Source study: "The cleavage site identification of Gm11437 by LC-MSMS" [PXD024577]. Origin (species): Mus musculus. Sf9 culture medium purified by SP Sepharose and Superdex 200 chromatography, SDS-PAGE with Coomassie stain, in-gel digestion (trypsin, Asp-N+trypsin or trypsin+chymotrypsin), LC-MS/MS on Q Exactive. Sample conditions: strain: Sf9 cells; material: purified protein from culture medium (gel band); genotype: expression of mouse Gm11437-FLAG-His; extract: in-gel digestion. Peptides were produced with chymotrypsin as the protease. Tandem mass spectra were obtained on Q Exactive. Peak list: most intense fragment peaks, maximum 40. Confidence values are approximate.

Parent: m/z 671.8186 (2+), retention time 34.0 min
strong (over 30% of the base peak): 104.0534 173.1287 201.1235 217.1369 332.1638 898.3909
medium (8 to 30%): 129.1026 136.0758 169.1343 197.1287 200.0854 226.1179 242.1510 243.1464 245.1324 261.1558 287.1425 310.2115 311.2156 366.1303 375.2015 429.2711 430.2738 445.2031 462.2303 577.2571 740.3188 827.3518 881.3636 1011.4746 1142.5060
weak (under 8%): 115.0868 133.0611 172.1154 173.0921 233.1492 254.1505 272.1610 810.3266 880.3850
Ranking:
#1 SLMIASYDSNKN (0.99)
Modifications: none | Calculated monoisotopic mass: 1341.6235 Da | Error: -0.6 ppm | Backbone bonds with an ion: 10 of 11 | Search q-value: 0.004 | From protein: Uncharacterized protein C17orf78 homolog (Gm11437, Q5QR91) | Location: 8-19 | Precursor neutral mass: 1341.623 Da
Peak assignments: 201.1235 (b2), 173.1287 (a2), 104.0534 (Imm-M), 332.1638 (b3), 898.3909 (y8), 217.1369 (int. LM-28), 827.3518 (y7), 1011.4746 (y9), 245.1324 (int. LM), 261.1558 (y2), 881.3636 (y8-17), 577.2571 (y5), 462.2303 (y4), 243.1464 (y2-18), 740.3188 (y6), 1142.5060 (y10), 136.0758 (Imm-Y), 375.2015 (y3), 366.1303 (int. SYD), 445.2031 (y4-17), 810.3266 (y7-17), 133.0611 (y1), 254.1505 (int. IAS-18), 880.3850 (y8-18), 272.1610 (int. IAS)